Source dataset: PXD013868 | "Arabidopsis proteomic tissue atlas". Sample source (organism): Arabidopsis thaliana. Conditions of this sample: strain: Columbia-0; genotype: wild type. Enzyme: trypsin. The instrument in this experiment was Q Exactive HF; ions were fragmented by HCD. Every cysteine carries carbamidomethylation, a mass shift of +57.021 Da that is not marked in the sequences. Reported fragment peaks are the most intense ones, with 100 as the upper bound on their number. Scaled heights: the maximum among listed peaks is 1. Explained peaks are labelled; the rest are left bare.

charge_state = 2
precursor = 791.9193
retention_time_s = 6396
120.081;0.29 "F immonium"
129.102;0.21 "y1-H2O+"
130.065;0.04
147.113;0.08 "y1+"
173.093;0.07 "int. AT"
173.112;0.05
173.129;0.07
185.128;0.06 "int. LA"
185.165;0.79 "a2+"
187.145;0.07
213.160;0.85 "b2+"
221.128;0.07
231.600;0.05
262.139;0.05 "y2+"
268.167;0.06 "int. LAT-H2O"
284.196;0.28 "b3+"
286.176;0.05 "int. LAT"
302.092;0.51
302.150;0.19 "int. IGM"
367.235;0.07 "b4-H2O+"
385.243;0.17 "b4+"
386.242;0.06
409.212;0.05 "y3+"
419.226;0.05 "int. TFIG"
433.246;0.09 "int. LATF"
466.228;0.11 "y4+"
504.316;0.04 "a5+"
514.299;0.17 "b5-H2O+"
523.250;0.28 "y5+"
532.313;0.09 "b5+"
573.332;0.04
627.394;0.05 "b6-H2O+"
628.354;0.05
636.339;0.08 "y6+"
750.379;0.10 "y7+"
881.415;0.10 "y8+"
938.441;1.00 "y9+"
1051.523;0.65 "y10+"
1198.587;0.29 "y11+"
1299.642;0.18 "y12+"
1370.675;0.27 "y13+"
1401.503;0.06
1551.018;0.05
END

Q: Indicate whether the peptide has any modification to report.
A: Nope.

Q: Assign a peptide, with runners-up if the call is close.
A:
1. VLATFIGMNLGGFDK | firm, 99%

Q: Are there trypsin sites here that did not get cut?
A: No site was missed.